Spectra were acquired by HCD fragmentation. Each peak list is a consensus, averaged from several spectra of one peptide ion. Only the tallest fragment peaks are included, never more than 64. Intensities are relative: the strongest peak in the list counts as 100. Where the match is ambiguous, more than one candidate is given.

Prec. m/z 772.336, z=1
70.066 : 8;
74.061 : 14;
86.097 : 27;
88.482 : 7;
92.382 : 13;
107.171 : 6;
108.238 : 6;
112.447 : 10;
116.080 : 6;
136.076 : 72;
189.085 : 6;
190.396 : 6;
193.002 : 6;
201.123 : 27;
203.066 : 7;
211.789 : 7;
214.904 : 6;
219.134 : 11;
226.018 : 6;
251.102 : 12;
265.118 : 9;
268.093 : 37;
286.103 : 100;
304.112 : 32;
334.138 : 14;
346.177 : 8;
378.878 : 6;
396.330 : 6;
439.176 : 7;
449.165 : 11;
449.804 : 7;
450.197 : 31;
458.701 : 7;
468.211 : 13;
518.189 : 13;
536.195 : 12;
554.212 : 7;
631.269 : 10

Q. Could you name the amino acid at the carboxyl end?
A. Serine (S)

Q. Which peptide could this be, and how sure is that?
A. DSTYSLS (confident)

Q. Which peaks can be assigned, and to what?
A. {"y2 +LS": 219.134, "b2 +DS": 203.066, "b3 +T": 304.112, "b5 +YS": 554.212, "y2-H2O": 201.123, "b4-H2O": 449.165, "b5-H2O": 536.195, "internal STYS": 439.176, "imm. T": 74.061, "imm. L/I": 86.097, "imm. Y": 136.076}

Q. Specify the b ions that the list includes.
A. b2, b3 and b5.

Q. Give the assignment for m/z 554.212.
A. m/z 554.212 corresponds to b5, i.e. the first 5 residues (DSTYS), charge 1+.

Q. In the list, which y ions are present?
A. y2.